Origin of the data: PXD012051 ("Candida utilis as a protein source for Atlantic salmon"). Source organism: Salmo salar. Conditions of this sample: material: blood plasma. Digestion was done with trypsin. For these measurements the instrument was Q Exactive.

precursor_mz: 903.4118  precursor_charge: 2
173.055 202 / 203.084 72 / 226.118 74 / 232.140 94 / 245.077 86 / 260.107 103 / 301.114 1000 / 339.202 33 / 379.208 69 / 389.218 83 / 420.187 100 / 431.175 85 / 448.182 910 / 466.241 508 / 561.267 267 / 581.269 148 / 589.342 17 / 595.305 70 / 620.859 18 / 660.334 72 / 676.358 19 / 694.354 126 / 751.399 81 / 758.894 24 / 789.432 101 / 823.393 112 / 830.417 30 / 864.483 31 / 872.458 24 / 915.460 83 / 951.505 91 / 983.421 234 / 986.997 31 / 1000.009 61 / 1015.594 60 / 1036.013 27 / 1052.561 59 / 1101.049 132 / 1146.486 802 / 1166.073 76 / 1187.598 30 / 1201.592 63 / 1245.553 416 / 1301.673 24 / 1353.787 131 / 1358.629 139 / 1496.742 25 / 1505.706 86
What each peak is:
301.114: b_2
448.182: b_3
1146.486: y_9
466.241: y_4
1245.553: y_10
561.267: b_4
983.421: b_7
173.055: b_1
581.269: y_5
1358.629: y_11
694.354: y_6
823.393: b_6
420.187: a_3
232.140: y_2
1505.706: y_12
389.218: internal QFL
660.334: b_5
379.208: y_3
Leading candidate: (+43.01)-EQFLVYC(+57.02)EIDSFGR
Chance of being right: 90%
Mods: carbamylation on the N-terminus and carbamidomethylation on C7
Chemical formula: C80H116N20O26S
Error: +0.0 ppm
Explained intensity: 75%
Bond coverage: 12 of 13
Observed mass: 1804.809 Da
Residues whose order the peaks leave open: G13-R14